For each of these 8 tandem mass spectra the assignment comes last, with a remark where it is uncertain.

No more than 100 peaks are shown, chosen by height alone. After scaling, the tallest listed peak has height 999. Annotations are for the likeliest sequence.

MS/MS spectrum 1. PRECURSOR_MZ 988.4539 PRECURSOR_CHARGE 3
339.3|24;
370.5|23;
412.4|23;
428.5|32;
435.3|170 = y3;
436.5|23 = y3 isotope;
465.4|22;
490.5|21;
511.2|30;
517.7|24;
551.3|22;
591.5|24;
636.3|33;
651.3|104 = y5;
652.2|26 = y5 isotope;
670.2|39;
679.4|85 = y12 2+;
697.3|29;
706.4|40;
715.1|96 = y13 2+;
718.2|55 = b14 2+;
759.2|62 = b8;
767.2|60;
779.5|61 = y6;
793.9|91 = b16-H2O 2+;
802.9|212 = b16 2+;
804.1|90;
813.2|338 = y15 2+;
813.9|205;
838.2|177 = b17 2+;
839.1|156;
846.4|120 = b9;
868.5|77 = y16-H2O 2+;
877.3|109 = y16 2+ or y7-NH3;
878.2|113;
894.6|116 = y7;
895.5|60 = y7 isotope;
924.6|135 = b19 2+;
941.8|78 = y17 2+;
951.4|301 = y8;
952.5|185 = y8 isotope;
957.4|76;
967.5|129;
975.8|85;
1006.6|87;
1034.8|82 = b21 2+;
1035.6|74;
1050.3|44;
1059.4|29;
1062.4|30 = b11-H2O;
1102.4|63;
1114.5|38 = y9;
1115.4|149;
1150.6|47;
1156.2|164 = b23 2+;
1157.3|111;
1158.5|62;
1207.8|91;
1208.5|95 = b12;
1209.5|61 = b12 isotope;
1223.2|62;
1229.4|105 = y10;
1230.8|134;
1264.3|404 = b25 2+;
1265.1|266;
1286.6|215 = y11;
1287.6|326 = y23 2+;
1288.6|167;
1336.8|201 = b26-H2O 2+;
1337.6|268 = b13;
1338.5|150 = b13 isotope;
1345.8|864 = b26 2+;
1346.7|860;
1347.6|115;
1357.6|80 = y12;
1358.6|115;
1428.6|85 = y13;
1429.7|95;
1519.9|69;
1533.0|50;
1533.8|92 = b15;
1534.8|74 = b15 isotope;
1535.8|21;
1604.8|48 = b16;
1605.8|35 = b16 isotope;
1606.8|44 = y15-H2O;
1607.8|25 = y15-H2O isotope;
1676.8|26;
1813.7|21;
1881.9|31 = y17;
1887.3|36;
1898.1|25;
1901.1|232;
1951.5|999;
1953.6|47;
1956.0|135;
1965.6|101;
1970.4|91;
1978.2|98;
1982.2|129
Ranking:
1. SAAASIEESFSKQ(deam)PVAAGDYGDQTDYPR as its M+2 isotope - 0.90
Modifications: deamidation on Q13 | Theoretical neutral mass: 2960.3312 Da | Species: Synechocystis sp.

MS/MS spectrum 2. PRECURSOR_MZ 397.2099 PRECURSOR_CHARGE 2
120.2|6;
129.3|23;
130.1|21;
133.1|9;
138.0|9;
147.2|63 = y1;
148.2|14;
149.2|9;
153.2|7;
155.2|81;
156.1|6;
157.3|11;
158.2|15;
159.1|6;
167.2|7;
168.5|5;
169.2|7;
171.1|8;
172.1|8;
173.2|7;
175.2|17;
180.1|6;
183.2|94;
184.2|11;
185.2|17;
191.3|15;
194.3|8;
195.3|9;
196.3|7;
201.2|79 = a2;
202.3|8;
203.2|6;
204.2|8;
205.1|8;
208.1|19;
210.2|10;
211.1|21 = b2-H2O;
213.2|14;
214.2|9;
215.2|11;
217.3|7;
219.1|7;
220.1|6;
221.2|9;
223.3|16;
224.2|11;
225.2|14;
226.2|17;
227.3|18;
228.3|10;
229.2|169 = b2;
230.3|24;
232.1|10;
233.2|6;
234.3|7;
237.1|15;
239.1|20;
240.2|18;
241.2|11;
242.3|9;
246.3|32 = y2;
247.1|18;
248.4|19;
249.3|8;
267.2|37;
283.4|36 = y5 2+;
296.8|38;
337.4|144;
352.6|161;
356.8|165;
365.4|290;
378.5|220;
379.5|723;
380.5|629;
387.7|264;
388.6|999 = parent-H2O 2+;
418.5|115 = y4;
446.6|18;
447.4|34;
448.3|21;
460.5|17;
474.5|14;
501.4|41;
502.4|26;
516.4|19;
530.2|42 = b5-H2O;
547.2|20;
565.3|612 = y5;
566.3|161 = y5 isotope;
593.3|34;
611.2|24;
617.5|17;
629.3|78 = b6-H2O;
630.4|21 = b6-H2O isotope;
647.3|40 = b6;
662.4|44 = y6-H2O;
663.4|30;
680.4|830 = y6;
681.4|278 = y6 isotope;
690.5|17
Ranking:
1. IDM(ox)ATVK - 0.99
Modifications: oxidation on M3 | Theoretical neutral mass: 792.4051 Da | Species: Synechocystis sp.

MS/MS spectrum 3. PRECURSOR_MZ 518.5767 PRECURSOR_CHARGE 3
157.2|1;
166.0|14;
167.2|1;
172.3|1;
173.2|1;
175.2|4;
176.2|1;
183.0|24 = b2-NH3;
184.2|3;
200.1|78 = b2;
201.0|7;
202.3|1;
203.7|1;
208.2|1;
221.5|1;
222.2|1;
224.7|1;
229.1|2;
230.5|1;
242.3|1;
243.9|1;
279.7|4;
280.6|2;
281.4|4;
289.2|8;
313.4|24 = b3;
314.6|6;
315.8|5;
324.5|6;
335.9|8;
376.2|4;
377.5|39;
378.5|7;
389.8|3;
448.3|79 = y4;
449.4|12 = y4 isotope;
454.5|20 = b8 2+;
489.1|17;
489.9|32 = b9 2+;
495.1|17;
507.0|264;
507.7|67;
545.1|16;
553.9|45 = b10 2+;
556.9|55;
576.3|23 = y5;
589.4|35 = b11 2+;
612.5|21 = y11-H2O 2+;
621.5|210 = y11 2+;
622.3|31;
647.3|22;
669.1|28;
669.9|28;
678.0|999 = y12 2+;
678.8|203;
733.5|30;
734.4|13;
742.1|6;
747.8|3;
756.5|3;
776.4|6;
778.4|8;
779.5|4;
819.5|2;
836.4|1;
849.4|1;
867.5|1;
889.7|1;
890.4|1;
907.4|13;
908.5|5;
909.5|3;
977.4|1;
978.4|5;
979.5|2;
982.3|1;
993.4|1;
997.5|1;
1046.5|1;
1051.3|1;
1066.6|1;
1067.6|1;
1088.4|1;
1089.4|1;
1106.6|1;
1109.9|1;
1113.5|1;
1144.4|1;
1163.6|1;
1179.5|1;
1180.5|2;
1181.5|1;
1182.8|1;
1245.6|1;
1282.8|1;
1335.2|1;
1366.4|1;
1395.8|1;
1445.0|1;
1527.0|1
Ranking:
1. AQLENSLEAQASDR and a sodium ion in place of a proton (+21.982 Da), position not fixed by the fragments - 0.90
Species: Synechocystis sp.

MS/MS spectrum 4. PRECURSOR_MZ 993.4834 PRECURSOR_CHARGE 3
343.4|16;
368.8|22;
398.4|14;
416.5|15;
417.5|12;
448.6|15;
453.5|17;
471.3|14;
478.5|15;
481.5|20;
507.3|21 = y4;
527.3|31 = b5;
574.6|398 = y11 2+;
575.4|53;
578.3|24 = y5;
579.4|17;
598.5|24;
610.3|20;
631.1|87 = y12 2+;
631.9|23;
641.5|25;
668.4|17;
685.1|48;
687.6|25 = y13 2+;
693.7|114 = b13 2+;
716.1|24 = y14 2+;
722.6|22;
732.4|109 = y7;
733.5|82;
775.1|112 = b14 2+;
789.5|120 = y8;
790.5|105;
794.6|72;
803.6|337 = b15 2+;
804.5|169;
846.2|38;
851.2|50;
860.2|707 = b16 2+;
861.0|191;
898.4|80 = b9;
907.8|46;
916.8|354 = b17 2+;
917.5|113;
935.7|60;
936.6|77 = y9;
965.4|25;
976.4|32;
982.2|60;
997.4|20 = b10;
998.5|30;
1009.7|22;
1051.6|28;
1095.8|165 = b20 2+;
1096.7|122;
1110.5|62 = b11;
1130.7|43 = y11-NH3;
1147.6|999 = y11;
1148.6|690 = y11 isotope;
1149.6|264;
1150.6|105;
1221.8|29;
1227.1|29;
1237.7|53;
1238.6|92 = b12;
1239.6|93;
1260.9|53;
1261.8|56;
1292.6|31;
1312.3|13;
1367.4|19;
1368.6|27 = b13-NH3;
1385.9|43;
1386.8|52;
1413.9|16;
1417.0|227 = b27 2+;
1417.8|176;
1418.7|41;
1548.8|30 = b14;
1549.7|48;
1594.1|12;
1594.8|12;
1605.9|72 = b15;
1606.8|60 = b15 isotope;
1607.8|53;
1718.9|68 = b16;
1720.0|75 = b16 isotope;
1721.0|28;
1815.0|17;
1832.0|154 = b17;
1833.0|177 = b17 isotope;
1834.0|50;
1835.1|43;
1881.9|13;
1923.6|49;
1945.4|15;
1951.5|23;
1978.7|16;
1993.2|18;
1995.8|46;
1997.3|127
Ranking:
1. GN(-nh3)DQEAKDGVLQFYGLLPNFGPGAM(ox)NVK - 0.55
2. GNDQ(-nh3)EAKDGVLQFYGLLPNFGPGAM(ox)NVK - 0.15

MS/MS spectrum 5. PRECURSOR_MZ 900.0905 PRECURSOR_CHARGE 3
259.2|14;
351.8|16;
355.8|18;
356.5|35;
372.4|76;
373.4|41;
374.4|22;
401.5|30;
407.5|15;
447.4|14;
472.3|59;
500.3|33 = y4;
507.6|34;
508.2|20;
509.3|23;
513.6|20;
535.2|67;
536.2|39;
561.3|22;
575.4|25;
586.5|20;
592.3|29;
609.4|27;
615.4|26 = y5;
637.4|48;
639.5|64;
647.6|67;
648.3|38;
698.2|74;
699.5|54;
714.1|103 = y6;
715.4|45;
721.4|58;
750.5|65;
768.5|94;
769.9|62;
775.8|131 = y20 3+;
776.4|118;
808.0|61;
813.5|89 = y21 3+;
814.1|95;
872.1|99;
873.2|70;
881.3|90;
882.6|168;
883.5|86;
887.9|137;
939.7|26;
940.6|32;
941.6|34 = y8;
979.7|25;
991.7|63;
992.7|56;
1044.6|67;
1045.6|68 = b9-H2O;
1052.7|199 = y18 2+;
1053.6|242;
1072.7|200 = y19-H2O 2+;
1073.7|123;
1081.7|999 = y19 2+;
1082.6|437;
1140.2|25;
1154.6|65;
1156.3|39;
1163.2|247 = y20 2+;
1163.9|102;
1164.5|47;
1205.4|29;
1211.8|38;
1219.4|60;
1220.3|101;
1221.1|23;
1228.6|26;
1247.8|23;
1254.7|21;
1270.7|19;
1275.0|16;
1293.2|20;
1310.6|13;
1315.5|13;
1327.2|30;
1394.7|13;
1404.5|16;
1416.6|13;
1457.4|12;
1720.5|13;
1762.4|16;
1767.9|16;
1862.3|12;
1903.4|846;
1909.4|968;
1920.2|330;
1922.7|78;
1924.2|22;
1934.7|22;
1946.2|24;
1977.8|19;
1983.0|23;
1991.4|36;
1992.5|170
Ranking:
1. EMLYGPENEELVN(deam)HTNLVDVEPR - 0.40
2. EMLYGPEN(deam)EELVNHTNLVDVEPR - 0.40
3. EMLYGPENEELVNHTN(deam)LVDVEPR - 0.10
Species: Synechocystis sp.

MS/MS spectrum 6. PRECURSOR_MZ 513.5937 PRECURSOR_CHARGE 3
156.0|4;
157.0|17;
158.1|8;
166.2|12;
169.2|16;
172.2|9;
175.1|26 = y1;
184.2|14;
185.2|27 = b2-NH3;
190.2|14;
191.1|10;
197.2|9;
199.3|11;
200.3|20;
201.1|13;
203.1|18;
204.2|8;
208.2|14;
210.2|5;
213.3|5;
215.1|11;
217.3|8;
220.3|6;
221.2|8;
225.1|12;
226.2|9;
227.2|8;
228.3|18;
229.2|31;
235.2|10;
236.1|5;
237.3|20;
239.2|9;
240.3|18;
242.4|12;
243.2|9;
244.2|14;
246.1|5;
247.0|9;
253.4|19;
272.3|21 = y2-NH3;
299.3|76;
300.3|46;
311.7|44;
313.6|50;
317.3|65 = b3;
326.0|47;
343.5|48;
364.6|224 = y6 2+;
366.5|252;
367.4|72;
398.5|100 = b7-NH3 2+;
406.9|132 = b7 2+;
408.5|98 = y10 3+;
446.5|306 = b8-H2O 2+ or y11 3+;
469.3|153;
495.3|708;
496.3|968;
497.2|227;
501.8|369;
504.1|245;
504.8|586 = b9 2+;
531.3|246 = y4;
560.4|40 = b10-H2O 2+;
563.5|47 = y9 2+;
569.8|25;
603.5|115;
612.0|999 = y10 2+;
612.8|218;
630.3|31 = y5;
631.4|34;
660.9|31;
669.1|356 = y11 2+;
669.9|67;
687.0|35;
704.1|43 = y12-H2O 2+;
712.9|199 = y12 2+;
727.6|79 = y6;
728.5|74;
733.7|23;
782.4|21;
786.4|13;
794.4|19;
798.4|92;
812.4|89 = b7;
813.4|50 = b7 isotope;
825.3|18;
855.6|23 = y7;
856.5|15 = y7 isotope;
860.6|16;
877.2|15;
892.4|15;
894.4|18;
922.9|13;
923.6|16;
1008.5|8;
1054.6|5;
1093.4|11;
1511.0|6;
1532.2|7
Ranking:
1. NSN(deam)PNRQPVELNR - 0.70
2. N(deam)SNPNRQPVELNR - 0.15
Species: Synechocystis sp.

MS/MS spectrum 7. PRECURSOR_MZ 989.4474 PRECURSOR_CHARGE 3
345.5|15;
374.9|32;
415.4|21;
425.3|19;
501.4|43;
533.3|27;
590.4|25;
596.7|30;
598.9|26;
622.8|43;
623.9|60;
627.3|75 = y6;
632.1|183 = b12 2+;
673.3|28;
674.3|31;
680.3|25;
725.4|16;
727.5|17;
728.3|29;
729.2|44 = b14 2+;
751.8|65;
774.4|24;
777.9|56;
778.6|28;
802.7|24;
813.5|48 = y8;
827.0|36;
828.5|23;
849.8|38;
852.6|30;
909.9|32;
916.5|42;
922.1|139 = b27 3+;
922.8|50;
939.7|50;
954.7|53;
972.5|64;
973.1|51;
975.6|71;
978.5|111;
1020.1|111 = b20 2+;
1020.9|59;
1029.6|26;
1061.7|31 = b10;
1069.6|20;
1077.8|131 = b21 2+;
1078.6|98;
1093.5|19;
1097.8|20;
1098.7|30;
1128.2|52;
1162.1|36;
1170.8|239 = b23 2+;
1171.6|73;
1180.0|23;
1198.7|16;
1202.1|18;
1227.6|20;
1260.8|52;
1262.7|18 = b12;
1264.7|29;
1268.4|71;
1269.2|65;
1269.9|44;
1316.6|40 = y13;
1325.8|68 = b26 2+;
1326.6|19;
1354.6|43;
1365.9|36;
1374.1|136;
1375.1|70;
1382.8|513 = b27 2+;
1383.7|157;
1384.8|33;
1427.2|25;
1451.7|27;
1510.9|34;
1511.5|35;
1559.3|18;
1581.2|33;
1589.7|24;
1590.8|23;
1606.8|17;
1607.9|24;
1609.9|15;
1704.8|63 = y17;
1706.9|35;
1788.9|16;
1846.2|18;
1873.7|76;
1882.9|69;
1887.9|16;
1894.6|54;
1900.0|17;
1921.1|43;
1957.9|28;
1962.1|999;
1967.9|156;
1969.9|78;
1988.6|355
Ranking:
1. FLKGEKGEGDSNPPPPSGEDN(deam)GEPVNNPS - 0.85
Modifications: deamidation on N21 | Theoretical neutral mass: 2965.3214 Da | Species: Synechocystis sp.

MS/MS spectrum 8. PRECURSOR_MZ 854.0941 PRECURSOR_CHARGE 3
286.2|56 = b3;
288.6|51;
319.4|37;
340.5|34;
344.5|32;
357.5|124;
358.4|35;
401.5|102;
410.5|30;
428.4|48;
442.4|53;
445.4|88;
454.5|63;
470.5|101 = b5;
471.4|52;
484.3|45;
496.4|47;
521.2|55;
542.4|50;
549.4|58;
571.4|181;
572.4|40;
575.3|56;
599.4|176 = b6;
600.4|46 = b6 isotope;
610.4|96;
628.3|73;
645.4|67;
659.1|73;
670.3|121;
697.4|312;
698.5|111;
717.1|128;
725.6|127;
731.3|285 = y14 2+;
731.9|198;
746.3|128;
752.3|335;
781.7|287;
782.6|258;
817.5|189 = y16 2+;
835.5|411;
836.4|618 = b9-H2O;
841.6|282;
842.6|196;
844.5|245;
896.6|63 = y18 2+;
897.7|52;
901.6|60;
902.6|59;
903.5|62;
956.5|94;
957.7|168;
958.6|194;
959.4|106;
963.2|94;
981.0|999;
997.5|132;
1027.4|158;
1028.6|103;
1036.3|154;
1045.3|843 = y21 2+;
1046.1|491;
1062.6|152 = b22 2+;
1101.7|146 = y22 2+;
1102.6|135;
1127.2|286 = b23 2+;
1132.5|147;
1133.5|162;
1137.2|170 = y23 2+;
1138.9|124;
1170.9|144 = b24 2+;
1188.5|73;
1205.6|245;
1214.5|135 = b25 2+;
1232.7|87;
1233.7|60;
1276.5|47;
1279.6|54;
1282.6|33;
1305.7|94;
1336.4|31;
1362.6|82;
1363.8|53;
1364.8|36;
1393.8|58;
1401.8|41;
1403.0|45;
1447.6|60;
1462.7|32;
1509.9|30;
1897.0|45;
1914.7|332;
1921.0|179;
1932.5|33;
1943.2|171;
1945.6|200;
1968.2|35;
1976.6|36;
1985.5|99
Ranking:
1. DGIAIEPASAATPSSNSSPEKLESSL as its M+2 isotope - 0.45
2. DGIAIEPASAATPSSN(deam)SSPEKLESSL as its M+1 isotope - 0.45
Species: Synechocystis sp.

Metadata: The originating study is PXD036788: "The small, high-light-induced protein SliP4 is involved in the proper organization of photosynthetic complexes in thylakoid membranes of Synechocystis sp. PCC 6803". Sample species: Synechocystis sp. PCC 6803. Proteolytic enzyme: trypsin. Acquisition instrument: LTQ Orbitrap Velos. Fragment tolerance: 0.5 m/z.